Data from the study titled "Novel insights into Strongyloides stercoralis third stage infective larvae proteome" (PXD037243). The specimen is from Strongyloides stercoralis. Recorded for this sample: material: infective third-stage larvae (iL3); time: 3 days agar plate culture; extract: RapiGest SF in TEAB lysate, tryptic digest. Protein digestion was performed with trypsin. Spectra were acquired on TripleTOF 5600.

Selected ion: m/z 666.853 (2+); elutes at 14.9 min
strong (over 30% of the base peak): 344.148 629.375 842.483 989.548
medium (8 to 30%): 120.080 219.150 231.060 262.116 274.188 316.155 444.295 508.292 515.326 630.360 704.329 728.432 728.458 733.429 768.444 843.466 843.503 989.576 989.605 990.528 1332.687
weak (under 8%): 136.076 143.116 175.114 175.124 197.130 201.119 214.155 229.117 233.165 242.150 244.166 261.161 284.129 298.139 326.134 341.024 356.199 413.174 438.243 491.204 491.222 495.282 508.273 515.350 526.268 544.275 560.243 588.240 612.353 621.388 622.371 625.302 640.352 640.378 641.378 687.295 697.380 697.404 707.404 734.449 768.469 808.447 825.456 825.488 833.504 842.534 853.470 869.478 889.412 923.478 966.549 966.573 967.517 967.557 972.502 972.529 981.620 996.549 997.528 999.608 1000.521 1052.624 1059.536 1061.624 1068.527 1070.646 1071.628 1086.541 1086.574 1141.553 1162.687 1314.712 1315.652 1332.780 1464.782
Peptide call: DDLFNVNAGIVR
Probability correct: 99%
Chemical formula: C58H93N17O19
Share of listed intensity explained: 52%
Bonds covered: 8 of 11
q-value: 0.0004
Interpreted peaks: y(2) at 274.188, y(4) at 444.295, y(5) at 515.326, y(6) at 629.375, y(7) at 728.432, y(8) at 842.483, y(9) at 989.548, y(9)(2+) at 495.282, b(2) at 231.060, b(3) at 344.148, b(4) at 491.222, b(6) at 704.329, b(8) at 889.412, y(6)-17 at 612.353, y(8)-17 at 825.456, y(9)-17 at 972.529, b(3)-18 at 326.134, b(5)-17 at 588.240, b(6)-17 at 687.295, b(11)-17 at 1141.553, a(3) at 316.155, parent at 1332.687, int DL at 229.117, int LF-28 at 233.165, int AGI at 242.150, int LF at 261.161, imm F at 120.080